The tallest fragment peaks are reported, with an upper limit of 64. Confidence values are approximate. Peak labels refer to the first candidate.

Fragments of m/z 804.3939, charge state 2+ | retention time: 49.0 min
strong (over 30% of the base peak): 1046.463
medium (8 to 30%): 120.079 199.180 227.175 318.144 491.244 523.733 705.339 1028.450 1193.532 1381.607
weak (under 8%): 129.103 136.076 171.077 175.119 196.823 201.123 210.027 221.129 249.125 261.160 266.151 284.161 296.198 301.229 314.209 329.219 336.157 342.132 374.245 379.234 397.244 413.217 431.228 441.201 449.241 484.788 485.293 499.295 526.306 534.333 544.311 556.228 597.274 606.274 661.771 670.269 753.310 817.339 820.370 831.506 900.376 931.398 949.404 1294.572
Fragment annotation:
* 1046.46 = y9
* 199.18 = a2
* 1381.61 = y12
* 1193.53 = y10
* 227.18 = b2
* 523.73 = y9^2
* 491.24 = y4
* 318.14 = internal STF-H2O
* 1028.45 = y9-H2O
* 120.08 = imm(F)
* 705.34 = y6
* 1294.57 = y11
* 820.37 = y7
* 606.27 = y5
* 949.40 = y8
* 397.24 = b4-H2O
* 449.24 = internal LSTF
* 296.20 = b3-H2O
* 597.27 = y10^2
* 221.13 = internal TF-CO
* 314.21 = b3
* 336.16 = internal STF
* 544.31 = b5-H2O
* 931.40 = y8-H2O
* 201.12 = internal LS
* 670.27 = internal PEDVDN
* 249.13 = internal TF
* 129.10 = y1-H2O
Match: LLSTFPEDVDNTEK, very strong
Modifications: none
Chemical formula: C70H110N16O27
Calculated mass: 1606.7726 Da
Share of listed intensity explained: 80%
Cleavages seen: 9 of 13
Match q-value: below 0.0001
From protein: Uncharacterized protein (SMACR_03939, A0A8S9A350)
Position in protein: 163-176
Organism: Sordaria macrospora
Measured neutral mass: 1606.773 Da
Peptide ends: one end was not made by the enzyme

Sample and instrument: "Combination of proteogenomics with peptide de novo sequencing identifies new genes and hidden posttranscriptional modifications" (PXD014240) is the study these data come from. Origin (species): Sordaria macrospora. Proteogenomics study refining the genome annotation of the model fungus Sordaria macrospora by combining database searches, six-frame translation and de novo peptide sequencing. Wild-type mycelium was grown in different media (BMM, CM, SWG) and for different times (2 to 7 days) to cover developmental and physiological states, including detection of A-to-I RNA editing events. Digestion of the proteins employed trypsin.